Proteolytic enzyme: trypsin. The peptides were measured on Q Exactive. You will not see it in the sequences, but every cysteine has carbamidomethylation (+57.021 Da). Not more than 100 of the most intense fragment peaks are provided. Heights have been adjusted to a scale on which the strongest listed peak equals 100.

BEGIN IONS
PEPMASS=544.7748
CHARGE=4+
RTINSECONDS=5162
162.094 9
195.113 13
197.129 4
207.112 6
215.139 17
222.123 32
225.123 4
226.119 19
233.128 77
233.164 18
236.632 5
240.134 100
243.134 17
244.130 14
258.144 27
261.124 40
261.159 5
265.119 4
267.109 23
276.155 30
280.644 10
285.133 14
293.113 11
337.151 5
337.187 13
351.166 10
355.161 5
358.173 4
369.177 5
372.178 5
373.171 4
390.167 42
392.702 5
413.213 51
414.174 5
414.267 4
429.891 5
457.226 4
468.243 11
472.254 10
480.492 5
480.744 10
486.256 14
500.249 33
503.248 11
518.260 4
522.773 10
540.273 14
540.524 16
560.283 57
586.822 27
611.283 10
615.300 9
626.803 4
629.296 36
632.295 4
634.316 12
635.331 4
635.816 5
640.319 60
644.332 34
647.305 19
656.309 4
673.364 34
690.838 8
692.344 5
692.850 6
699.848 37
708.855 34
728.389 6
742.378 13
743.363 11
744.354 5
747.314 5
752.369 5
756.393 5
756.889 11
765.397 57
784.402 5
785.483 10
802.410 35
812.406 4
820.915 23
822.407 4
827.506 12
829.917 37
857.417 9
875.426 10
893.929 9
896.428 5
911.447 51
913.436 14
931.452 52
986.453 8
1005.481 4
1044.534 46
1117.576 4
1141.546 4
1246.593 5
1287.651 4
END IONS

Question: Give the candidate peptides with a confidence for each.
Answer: EKPYELEDKLEELFHEK (confident)

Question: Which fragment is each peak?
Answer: 207.112: y3 2+; 215.139: internal EL-CO; 225.123: internal EL-H2O; 233.128: internal PY-CO; 233.164: internal LF-CO; 240.134: b2-H2O; 243.134: internal EL; 244.130: internal DK; 258.144: b2; 261.124: internal PY; 261.159: internal LF; 265.119: internal YE-CO; 267.109: internal HE; 276.155: y2; 280.644: y4 2+; 285.133: internal FH; 293.113: internal YE; 337.187: y5 2+; 355.161: internal EDK-H2O; 372.178: internal ELE; 373.171: internal EDK; 390.167: internal PYE; 392.702: y6-H2O 2+; 413.213: y3; 414.174: internal FHE; 429.891: y10 3+; 457.226: y7-H2O 2+; 480.492: y15 4+; 480.744: y15 4+ 13C; 486.256: internal LEDK; 500.249: b4-H2O; 503.248: internal PYEL; 518.260: b4; 522.773: y8 2+; 540.273: precursor-H2O 4+; 540.524: precursor-NH3 4+; 560.283: y4; 586.822: y9 2+; 629.296: b5-H2O; 632.295: internal PYELE; 634.316: b15 3+; 635.331: y10-H2O 2+; 635.816: y10-NH3 2+; 640.319: y15 3+; 644.332: y10 2+; 647.305: b5; 673.364: y5; 699.848: y11-H2O 2+; 708.855: y11 2+; 742.378: b6-H2O; 743.363: b6-NH3; 752.369: b12 2+; 756.393: y12-H2O 2+; 756.889: y12-NH3 2+; 765.397: y12 2+; 784.402: y6-H2O; 802.410: y6; 820.915: y13-H2O 2+; 829.917: y13 2+; 911.447: y14 2+; 913.436: y7-H2O; 931.452: y7; 986.453: b8-H2O; 1044.534: y8; 1287.651: y10